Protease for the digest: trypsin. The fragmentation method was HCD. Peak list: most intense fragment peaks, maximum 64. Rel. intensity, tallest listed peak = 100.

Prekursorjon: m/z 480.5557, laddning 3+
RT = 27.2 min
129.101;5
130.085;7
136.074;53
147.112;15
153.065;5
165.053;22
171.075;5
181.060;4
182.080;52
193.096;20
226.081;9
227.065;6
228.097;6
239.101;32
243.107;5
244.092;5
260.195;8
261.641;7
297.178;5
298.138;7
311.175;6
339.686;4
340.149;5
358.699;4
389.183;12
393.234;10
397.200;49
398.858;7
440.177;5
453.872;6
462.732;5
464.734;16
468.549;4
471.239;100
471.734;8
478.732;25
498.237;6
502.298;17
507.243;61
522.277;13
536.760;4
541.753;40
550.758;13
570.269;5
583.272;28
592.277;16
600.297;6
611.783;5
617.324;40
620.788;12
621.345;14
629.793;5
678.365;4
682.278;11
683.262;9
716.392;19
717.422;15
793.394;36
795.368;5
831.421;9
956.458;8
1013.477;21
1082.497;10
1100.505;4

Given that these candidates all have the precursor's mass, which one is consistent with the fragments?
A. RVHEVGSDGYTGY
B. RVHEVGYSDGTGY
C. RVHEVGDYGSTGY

C

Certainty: 99%
Ion assignments: 136.074 = imm Y, 182.080 = y(1), 239.101 = y(2), 261.641 = b(4)^2+, 311.175 = b(5)^2+, 339.686 = b(6)^2+, 340.149 = y(3), 393.234 = b(3), 397.200 = b(7)^2+, 478.732 = b(8)^2+, 498.237 = b(9)-H2O^2+, 507.243 = b(9)^2+, 522.277 = b(4), 541.753 = b(10)-H2O^2+, 550.758 = b(10)^2+, 592.277 = b(11)-H2O^2+, 620.788 = b(12)-H2O^2+, 621.345 = b(5), 629.793 = b(12)^2+, 678.365 = b(6), 793.394 = b(7), 956.458 = b(8), 1013.477 = b(9), 1082.497 = b(10)-H2O, 1100.505 = b(10)